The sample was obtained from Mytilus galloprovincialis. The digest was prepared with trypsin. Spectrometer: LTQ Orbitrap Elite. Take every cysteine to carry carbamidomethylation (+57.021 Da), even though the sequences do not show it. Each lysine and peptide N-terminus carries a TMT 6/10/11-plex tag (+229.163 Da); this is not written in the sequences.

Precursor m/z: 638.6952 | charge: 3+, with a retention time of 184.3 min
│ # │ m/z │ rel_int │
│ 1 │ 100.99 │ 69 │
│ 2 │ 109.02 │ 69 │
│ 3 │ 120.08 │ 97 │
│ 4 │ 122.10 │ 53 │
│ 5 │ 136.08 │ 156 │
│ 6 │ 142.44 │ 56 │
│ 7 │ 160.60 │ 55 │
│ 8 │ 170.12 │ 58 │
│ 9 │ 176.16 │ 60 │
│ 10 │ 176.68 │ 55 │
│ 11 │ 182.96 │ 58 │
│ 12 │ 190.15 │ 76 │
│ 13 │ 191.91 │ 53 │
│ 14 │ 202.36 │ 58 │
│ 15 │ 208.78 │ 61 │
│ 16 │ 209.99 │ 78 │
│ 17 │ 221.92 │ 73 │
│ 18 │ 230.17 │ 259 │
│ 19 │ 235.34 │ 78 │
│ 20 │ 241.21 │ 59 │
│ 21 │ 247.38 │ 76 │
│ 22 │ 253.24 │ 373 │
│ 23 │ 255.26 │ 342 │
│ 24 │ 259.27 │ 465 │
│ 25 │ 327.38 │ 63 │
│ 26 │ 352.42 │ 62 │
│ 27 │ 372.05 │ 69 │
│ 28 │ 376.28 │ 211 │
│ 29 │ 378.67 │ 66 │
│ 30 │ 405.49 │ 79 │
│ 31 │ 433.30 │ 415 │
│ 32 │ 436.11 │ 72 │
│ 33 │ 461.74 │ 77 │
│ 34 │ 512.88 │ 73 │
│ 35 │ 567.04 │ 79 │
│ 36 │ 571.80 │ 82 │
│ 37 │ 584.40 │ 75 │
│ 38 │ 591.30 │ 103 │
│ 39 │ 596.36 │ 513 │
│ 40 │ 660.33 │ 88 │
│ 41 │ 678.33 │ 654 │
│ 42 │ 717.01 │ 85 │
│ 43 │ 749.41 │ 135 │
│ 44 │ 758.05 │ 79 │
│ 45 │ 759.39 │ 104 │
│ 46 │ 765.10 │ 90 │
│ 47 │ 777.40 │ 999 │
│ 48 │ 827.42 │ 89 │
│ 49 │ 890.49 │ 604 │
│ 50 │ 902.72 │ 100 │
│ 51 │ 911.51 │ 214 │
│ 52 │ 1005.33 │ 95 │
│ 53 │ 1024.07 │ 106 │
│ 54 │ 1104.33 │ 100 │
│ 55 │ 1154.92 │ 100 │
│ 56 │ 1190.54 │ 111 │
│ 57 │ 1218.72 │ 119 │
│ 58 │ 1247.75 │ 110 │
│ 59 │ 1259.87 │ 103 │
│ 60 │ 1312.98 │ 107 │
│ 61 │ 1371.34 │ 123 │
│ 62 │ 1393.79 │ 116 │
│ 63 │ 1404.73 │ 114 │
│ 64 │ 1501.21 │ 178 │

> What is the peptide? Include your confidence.
1. EMTSVLISDLYGK, probability 99%

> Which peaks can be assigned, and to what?
mz,ion
376.28,y1
433.30,y2
596.36,y3
911.51,y6
591.30,b3
678.33,b4
777.40,b5
890.49,b6
1218.72,y9-H2O
660.33,b4-H2O
759.39,b5-H2O
749.41,a5
136.08,imm. Y
230.17,tag ion

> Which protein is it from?
Programmed cell death protein 4 (MGAL_10B022127, A0A8B6GZ77), residues 207 to 219.

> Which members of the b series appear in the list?
b3, b4, b5 and b6.

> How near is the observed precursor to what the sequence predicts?
The computed m/z is 638.6935; the error is therefore +2.7 ppm.